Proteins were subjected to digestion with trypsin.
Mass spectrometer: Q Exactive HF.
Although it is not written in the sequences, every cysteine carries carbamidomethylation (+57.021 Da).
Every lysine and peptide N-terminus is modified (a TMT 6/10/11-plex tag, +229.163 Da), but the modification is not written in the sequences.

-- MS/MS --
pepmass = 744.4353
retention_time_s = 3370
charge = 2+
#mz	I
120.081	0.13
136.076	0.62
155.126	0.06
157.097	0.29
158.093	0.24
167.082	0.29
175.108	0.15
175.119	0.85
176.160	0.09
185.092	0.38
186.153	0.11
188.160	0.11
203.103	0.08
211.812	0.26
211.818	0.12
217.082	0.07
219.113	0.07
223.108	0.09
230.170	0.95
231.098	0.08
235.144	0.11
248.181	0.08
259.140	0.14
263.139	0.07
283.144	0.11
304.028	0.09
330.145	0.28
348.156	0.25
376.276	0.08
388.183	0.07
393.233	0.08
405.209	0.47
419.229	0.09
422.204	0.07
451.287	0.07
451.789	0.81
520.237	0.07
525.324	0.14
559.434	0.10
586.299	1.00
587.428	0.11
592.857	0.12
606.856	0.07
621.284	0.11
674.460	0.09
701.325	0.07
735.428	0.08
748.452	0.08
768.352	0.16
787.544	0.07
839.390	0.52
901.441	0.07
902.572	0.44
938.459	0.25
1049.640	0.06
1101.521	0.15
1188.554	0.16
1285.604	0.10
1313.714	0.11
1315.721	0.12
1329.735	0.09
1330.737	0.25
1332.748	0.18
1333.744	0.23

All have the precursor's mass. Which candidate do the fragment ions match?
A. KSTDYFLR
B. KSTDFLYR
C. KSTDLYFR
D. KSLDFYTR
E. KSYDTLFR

Answer: D, KSLDFYTR.

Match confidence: high
Peak identities: 175.12 -> y1, 586.30 -> y4, 701.33 -> y5, 901.44 -> y7, 587.43 -> b1, 674.46 -> b2, 787.54 -> b3, 902.57 -> b4, 451.79 -> b4^2, 1049.64 -> b5, 525.32 -> b5^2, 606.86 -> b6^2, 158.09 -> y1-NH3, 259.14 -> y2-NH3, 422.20 -> y3-NH3, 559.43 -> a1, 735.43 -> precursor-H2O^2, 120.08 -> Imm-F, 136.08 -> Imm-Y, 230.17 -> intact tag